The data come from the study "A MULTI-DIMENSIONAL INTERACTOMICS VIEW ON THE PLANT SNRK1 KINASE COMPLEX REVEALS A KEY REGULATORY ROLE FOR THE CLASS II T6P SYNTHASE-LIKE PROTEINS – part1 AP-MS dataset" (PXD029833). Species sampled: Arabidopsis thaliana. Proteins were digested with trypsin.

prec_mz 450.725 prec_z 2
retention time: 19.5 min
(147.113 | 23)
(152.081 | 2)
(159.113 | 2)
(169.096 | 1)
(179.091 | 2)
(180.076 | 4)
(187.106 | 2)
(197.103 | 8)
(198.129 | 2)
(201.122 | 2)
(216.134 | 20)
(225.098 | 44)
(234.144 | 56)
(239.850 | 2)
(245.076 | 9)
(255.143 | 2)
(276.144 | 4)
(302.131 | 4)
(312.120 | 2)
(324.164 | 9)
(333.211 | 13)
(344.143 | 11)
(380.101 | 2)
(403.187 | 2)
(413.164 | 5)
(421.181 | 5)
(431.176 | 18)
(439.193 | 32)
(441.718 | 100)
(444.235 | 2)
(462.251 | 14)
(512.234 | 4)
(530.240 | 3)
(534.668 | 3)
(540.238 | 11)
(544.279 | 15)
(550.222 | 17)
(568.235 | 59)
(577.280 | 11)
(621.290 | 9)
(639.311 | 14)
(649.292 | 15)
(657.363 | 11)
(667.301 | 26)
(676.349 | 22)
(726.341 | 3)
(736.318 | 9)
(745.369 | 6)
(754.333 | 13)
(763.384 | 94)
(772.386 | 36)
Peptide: HSVDEVSK 0.99
Chemical formula: C37H61N11O15
Monoisotopic mass: 899.4349 Da
Order not fixed by the main ion series: none
Peaks accounted for: y1 147.113, internal SV-28 159.113, internal SV-18 169.096, internal SV 187.106, a2 197.103, y2-18 216.134, b2 225.098, y2 234.144, internal DE 245.076, b3 324.164, y3 333.211, internal VDE 344.143, b4-18 421.181, internal SVDE 431.176, b4 439.193, parent-18(2+) 441.718, y4 462.251, a5 540.238, b5-18 550.222, b5 568.235, y5 577.280, a6 639.311, b6-18 649.292, b6 667.301, y6 676.349, a7 726.341, b7-18 736.318, y7-18 745.369, b7 754.333, y7 763.384